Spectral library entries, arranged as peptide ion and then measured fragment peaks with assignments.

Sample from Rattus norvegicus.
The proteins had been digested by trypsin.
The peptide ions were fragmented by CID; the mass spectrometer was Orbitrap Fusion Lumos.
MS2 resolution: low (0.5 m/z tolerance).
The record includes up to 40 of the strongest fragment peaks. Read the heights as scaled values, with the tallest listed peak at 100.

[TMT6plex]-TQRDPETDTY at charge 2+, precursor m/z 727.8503
586.78 (100) [b8++]
718.86 (26) [precursor-H2O++]
637.32 (15) [b9++]
713.40 (13) [b4-NH3]
615.28 (13) [b3]
646.36 (12)
478.78 (11) [b6++]
705.85 (10)
365.79 (9)
707.23 (9) [y6-H2O]
658.37 (8)
443.14 (7)
710.02 (7)
633.28 (7)
695.95 (6)
628.40 (6) [y5]
577.82 (6)
538.21 (5)
587.71 (4)
874.80 (4)
526.22 (4)
1298.60 (4)
573.36 (4)
544.19 (4)
939.48 (3) [b6-NH3]
529.28 (3)
557.34 (3)
696.91 (3)
550.92 (3)
1297.54 (3)
956.40 (3) [b6]
564.79 (3)
632.38 (3)
599.31 (3)
459.23 (3) [b2]
1013.22 (3)
695.20 (3)
1124.45 (2) [y9]
623.31 (2)
817.17 (2)
P(correct): 99%

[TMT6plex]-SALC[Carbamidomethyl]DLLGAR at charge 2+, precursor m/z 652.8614
776.42 (100) [b5]
529.38 (92) [y5]
644.01 (59) [precursor-H2O++]
1148.62 (37)
1146.68 (37)
626.36 (34) [y6-H2O]
1147.66 (29)
646.74 (21)
631.26 (20)
847.59 (20)
734.34 (19)
889.46 (19) [b6]
641.05 (19)
632.05 (18)
1075.59 (17)
571.40 (16)
620.73 (16)
1002.59 (16) [b7]
636.36 (16)
376.28 (16)
988.44 (15) [y9]
607.36 (14)
946.64 (14)
359.17 (13)
230.11 (12)
766.14 (12)
388.28 (12) [b2]
817.75 (12)
489.34 (11)
929.55 (11)
458.30 (11)
745.14 (11)
1059.59 (10) [b8]
638.86 (10)
685.37 (10)
619.48 (10)
1130.63 (10) [b9]
530.08 (9)
637.11 (9)
645.79 (9)
P(correct): 99%

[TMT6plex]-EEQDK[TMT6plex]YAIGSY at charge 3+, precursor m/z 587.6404
718.33 (100) [b8++]
661.93 (54) [b7++]
718.94 (36)
790.64 (34) [b10++]
537.93 (24)
746.83 (18) [b9++]
581.57 (16) [precursor-H2O+++]
626.28 (16) [b6++]
326.17 (16) [y3]
578.62 (14)
527.39 (14)
575.76 (12)
439.22 (11) [y4]
544.73 (8) [b5++]
479.34 (8)
308.13 (7) [y3-H2O]
182.16 (7) [y1]
421.18 (5) [y4-H2O]
566.68 (5)
518.04 (5)
376.29 (5)
510.24 (5) [y5]
512.55 (4)
573.29 (4) [y8++]
747.46 (4)
269.16 (4) [y2]
574.01 (4)
496.84 (4)
521.30 (4)
498.28 (4)
626.94 (4)
569.46 (3)
441.66 (3)
523.48 (3)
781.41 (3)
570.32 (3)
559.35 (3)
928.48 (3)
554.74 (2)
673.28 (2) [y6]
P(correct): 99%